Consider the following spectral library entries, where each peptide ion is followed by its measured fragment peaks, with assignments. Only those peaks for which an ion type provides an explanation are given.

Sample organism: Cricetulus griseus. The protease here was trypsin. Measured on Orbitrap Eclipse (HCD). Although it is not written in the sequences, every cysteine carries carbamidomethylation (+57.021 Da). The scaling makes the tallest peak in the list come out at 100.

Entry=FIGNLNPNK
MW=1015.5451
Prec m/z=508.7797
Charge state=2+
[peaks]
120.0803  87 <imm(F)>,
129.1018  84 <y1-H2O>,
130.0859  13 <y1-NH3>,
143.1173  24 <internal-IG-CO>,
147.1123  29 <y1>,
171.1118  9 <internal-IG>,
212.1020  6 <internal-NP>,
233.1642  96 <a2>,
261.1587  14 <b2>,
341.1803  6 <y3-NH3>,
358.2079  35 <y3>,
472.2489  10 <y4>,
500.2640  7 <prec-NH3(2+)>,
585.3314  6 <y5>,
699.3704  6 <y6>,
739.3666  7 <b7-NH3>,
756.3967  100 <b7>,
869.4850  11 <y8>
How sure: almost certain

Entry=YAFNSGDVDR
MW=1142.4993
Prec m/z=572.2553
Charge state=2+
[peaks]
120.0803  69 <imm(F)>,
136.0752  100 <imm(Y)>,
175.1183  27 <y1>,
207.1120  69 <a2>,
217.0975  4 <b2-H2O>,
234.1238  3 <internal-FN-CO>,
235.1070  52 <b2>,
262.1176  13 <internal-FN>,
290.1468  4 <y2>,
349.1506  3 <internal-FNS>,
382.1720  5 <b3>,
389.2122  15 <y3>,
446.1993  4 <y8-H2O(2+)>,
446.6938  6 <y8-NH3(2+)>,
455.2068  5 <y8(2+)>,
504.2436  5 <y4>,
561.2604  27 <y5>,
648.2918  51 <y6>,
744.3296  5 <y7-H2O>,
745.3092  15 <y7-NH3>,
762.3329  62 <y7>,
892.3779  16 <y8-NH3>,
909.4025  79 <y8>,
963.4130  6 <y9-NH3>,
980.4373  23 <y9>
How sure: almost certain

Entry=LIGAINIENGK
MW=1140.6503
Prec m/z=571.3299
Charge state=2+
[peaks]
129.1018  10 <y1-H2O>,
199.1801  98 <a2>,
204.1347  3 <y2>,
227.1747  22 <b2>,
228.1316  5 <internal-IN>,
242.1495  6 <internal-IGA>,
284.1946  16 <b3>,
318.1785  11 <y3>,
327.2380  6 <a4>,
355.2332  11 <b4>,
356.1927  7 <internal-GAIN>,
447.2179  15 <y4>,
560.3016  6 <y5>,
674.3468  25 <y6>,
787.4297  20 <y7>,
858.4730  8 <y8>,
898.4656  6 <y9-NH3>,
915.4864  100 <y9>,
1028.5646  8 <y10>
How sure: almost certain

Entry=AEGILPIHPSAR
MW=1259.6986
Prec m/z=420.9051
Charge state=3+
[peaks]
173.0914  85 <a2>,
175.1187  42 <y1>,
201.0864  44 <b2>,
258.1088  14 <b3>,
284.1533  41 <y5(2+)>,
348.2025  12 <internal-PIH>,
389.2216  100 <y7(2+)>,
430.2385  50 <y4>,
445.7627  43 <y8(2+)>,
567.2975  32 <y5>,
777.4326  89 <y7>
How sure: almost certain